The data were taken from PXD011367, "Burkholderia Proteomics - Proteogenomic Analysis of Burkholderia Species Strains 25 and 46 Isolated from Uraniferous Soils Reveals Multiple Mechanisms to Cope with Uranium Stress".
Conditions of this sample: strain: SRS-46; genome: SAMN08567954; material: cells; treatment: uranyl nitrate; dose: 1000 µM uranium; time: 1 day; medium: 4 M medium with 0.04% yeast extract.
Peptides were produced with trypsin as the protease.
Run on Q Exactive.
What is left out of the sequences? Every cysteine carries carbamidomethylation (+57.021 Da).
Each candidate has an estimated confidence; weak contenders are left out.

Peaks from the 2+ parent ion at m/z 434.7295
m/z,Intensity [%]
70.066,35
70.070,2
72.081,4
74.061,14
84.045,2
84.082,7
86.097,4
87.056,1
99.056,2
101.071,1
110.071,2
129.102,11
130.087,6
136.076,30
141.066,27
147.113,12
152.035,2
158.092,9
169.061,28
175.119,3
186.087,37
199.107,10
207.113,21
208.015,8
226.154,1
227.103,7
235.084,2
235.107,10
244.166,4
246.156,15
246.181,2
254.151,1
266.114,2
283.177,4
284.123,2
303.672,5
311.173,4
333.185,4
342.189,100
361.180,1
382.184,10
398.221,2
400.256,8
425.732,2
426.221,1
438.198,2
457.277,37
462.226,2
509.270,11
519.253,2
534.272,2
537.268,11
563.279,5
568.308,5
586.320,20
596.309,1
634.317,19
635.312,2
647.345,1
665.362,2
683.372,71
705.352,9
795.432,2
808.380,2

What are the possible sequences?
ANPEGPGVK [99%]

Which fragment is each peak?
70.066,immonium P
72.081,immonium V
84.045,immonium E-H2O
84.082,immonium K-NH3
87.056,immonium N
129.102,y1-H2O
130.087,y1-NH3
147.113,y1
158.092,a2
169.061,b2-NH3
186.087,b2
199.107,internal PE-CO
227.103,internal PE
246.181,y2
254.151,internal PGV
266.114,b3-NH3
284.123,internal PEG
311.173,internal GPGV
333.185,y7-H2O 2+
342.189,y7 2+
400.256,y4
426.221,precursor-NH3 2+
438.198,internal PEGPG
457.277,y5
537.268,internal PEGPGV
568.308,y6-H2O
586.320,y6
665.362,y7-H2O
683.372,y7

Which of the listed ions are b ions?
b2.